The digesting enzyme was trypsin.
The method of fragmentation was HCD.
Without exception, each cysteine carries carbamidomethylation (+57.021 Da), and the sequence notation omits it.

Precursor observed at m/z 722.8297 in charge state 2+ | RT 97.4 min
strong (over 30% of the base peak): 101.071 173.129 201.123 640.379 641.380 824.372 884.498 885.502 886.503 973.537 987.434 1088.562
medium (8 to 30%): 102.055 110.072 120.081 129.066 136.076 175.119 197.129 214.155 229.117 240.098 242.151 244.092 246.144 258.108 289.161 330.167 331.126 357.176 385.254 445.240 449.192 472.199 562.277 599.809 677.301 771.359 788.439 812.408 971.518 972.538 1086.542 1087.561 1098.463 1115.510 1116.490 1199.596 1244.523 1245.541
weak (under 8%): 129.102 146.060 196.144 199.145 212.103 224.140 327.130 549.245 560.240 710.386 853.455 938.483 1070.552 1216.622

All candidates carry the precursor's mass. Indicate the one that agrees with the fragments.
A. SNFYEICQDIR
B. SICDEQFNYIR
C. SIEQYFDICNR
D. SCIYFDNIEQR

C, i.e. SIEQYFDICNR. Counting the matched b and y ions gives 1 for A, 3 for B, 10 for C and 1 for D.

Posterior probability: 0.99
Peaks accounted for: y_1 at 175.119, y_2 at 289.161, y_3 at 449.192, y_4 at 562.277, y_5 at 677.301, y_6 at 824.372, y_7 at 987.434, y_9 at 1244.523, b_2 at 201.123, b_3 at 330.167, y_8-NH3 at 1098.463, y_8-H2O^2 at 549.245, a_2 at 173.129, imm(Q) at 101.071, imm(E) at 102.055, imm(F) at 120.081, imm(Y) at 136.076
Probably co-isolated: DLQDSPFPSAPLR/2 at m/z 721.87, with b_2 at 229.117, b_3 at 357.176, y_3 at 385.254, y_6 at 640.379, y_8 at 884.498